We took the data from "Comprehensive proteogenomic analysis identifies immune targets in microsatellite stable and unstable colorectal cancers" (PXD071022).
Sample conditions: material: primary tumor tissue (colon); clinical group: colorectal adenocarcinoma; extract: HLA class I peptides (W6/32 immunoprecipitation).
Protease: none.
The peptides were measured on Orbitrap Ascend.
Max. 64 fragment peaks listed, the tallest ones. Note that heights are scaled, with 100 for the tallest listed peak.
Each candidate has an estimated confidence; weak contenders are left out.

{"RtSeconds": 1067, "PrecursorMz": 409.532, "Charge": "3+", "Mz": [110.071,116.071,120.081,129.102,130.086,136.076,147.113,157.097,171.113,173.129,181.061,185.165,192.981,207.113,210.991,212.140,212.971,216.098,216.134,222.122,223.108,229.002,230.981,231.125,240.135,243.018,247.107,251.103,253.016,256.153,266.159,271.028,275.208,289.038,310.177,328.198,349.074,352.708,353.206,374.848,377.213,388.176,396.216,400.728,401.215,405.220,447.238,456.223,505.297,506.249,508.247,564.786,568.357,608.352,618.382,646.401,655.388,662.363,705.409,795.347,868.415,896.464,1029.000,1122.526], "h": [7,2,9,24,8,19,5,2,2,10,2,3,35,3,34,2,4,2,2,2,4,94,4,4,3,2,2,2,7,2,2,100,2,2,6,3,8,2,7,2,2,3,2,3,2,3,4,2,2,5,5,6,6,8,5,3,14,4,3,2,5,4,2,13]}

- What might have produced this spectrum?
  SQDSFSKHYK
Match probability: 0.99

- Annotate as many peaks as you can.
  H immonium at 110.071; F immonium at 120.081; y1-H2O at 129.102; y1-NH3 at 130.086; Y immonium at 136.076; y1 at 147.113; b2 at 216.098; y2 at 310.177; y6-H2O^2+ at 396.216; y6^2+ at 405.220; y3 at 447.238; y8^2+ at 506.249; y5 at 662.363; y7 at 896.464; y9-NH3 at 1122.526